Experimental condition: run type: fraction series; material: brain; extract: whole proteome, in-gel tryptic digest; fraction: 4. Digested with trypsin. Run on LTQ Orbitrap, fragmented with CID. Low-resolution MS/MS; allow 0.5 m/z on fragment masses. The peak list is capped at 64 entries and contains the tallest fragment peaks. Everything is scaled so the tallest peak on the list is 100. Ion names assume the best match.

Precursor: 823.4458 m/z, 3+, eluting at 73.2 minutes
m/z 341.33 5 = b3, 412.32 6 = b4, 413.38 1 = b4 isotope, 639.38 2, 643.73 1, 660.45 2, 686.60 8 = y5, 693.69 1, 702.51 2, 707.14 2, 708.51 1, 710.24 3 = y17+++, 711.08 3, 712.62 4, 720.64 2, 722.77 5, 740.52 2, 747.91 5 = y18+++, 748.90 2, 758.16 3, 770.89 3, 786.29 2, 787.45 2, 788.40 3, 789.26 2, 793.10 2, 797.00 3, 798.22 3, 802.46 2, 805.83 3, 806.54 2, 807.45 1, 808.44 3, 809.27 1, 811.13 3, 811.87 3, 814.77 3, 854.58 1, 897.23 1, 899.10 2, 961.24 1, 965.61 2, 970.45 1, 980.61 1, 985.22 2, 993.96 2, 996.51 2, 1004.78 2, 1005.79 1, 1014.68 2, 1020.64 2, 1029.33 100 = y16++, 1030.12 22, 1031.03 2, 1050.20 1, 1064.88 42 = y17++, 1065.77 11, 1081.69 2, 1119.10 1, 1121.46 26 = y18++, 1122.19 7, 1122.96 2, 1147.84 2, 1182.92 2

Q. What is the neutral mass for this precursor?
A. In daltons, 2467.316, from (m/z − 1.00728) × 3.

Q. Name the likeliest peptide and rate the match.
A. NLLAPYEQRPWAQTNWILVR
Match probability: 0.99

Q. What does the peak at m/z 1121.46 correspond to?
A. m/z 1121.46 is due to y18++, that is, the last 18 residues (LAPYEQRPWAQTNWILVR), charge 2+.